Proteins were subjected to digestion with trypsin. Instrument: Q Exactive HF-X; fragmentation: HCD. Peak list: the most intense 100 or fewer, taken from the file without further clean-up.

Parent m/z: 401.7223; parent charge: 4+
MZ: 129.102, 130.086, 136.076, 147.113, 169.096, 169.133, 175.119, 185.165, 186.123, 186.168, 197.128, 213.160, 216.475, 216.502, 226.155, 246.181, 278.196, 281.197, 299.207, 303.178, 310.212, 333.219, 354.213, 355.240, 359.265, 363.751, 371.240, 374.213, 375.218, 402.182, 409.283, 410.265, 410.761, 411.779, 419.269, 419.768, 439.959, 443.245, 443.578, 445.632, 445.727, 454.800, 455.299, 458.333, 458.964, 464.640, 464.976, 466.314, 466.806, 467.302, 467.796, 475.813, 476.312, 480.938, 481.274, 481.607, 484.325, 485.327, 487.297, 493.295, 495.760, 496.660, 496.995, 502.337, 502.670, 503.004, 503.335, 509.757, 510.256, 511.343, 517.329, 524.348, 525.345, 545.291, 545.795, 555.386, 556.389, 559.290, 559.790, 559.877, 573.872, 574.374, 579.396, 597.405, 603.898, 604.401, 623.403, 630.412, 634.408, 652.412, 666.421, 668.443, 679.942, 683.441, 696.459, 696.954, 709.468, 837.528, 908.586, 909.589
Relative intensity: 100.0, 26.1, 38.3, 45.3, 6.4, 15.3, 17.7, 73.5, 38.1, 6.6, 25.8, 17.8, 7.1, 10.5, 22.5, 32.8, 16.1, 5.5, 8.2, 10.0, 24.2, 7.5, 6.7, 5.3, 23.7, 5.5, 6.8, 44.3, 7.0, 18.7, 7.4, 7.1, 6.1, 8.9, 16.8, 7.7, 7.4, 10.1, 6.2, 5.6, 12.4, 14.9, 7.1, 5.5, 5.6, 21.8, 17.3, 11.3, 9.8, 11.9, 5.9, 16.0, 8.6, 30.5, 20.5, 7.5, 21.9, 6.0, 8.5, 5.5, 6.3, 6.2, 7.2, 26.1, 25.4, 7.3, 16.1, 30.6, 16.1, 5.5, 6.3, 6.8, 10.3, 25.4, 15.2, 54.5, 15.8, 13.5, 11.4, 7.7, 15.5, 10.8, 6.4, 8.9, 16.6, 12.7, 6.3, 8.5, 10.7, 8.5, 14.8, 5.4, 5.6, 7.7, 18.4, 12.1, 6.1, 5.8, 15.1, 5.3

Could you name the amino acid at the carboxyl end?
R, that is, arginine.

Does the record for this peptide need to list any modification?
Modifications to report: none.

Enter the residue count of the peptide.
Residues: 13.

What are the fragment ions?
175.12 -> y1 +R | 303.18 -> y2 +Q | 374.21 -> y3 +A | 487.30 -> y4 +L | 443.25 -> y11^3 | 480.94 -> y12^3 +L | 445.73 -> b7^2 | 509.76 -> b8^2 +Q | 559.29 -> b9^2 +V | 136.08 -> imm Y | 375.22 -> y3 13C | 443.58 -> y11^3 13C | 481.27 -> y12^3 13C | 481.61 -> y12^3 13C2 | 510.26 -> b8^2 13C | 559.79 -> b9^2 13C

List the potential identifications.
YLRDADRQVLAQR, probability 99%

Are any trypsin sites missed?
The chain stayed uncut after R3 and R7, which makes 2.

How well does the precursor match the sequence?
theoretical_mz=401.7220; error=+0.7 ppm.